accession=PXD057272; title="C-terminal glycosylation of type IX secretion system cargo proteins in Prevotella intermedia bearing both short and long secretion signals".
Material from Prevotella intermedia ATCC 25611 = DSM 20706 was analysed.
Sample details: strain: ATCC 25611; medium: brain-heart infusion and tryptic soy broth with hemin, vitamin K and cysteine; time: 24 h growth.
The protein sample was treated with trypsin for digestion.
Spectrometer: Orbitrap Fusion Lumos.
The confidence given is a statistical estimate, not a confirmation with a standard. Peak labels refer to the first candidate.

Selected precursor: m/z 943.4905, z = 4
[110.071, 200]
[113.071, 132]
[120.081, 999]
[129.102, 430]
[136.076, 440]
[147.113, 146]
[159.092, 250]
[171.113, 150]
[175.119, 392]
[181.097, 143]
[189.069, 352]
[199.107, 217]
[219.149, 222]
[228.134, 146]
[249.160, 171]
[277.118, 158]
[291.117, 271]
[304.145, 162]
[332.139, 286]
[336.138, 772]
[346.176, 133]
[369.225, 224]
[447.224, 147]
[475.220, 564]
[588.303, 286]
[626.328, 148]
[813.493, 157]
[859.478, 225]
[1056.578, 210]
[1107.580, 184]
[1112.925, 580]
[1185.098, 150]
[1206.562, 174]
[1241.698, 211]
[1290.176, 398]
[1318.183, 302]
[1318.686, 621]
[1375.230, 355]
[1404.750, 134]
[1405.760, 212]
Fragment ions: none made
Candidate: unassigned
Measured neutral mass: 3769.933 Da